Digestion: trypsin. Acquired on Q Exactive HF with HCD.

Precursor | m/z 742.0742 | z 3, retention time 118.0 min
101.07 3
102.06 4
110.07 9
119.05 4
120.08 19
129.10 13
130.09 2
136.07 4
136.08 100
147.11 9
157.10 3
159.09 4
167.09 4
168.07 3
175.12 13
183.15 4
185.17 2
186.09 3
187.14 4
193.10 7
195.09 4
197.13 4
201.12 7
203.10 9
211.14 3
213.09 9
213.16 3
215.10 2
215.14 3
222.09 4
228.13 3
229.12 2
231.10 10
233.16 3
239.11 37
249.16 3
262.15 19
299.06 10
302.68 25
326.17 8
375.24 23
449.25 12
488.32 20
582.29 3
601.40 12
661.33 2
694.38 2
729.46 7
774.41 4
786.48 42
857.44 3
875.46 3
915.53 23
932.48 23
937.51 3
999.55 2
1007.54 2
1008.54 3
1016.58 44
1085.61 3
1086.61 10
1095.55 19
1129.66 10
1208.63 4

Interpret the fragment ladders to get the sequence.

Precursor record: m/z 742.0742 | charge 3+ | neutral mass 2223.201 Da.

The y-ion series, read from the C-terminus, with a start of 19.018 (water plus a proton):
y1 175.12: +156.10 = R
y2 262.15: +87.03 = S
y3 375.24: +113.09 = L/I
y4 488.32: +113.08 = L/I
y5 601.40: +113.08 = L/I
y6 729.46: +128.06 = Q
y7 786.48: +57.02 = G
y8 915.53: +129.05 = E
y9 1016.58: +101.05 = T
y10 1129.66: +113.08 = L/I
Last y ion to whole peptide (MH+): 1094.55 = an open gap

b series (read from the N-terminus; start 1.007, a proton):
b2 239.11: +238.10 = perhaps H + T (order unknown)
b4 449.25: +210.14 = perhaps L/I + P (order unknown)
b6 661.33: +212.08 = perhaps D + P (order unknown)
b7 774.41: +113.08 = L/I
b8 875.46: +101.05 = T
b9 932.48: +57.02 = G
b10 1095.55: +163.07 = Y
b11 1208.63: +113.08 = L/I

Sequence with mass gaps: {238.10}{210.14}{212.08}LTGYLTEGQLLLSR. Each L may be isoleucine.

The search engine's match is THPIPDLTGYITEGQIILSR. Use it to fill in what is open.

TH accounts for the 238.10 gap (calc. 238.107).
PI accounts for the 210.14 gap (calc. 210.137).
PD accounts for the 212.08 gap (calc. 212.080).
Total: 2223.190 Da calculated, 2223.201 Da from the precursor.

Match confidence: secure, 99%
Fragment assignments: 101.07 Imm-Q, 102.06 Imm-E, 110.07 Imm-H, 136.08 Imm-Y, 175.12 y1, 183.15 int. PI-CO, 186.09 int. GQ, 187.14 int. LT-CO, 197.13 int. LT-H2O, 201.12 int. LS, 203.10 int. TE-CO, 211.14 int. PI, 213.09 int. PD, 215.14 int. LT, 229.12 int. DL, 231.10 int. TE, 239.11 b2, 262.15 y2, 326.17 int. IPD, 375.24 y3, 449.25 b4, 488.32 y4, 601.40 y5, 661.33 b6, 729.46 y6, 774.41 b7, 786.48 y7, 857.44 b8-H2O, 875.46 b8, 915.53 y8, 932.48 b9, 999.55 y9-NH3, 1016.58 y9, 1095.55 b10, 1129.66 y10, 1208.63 b11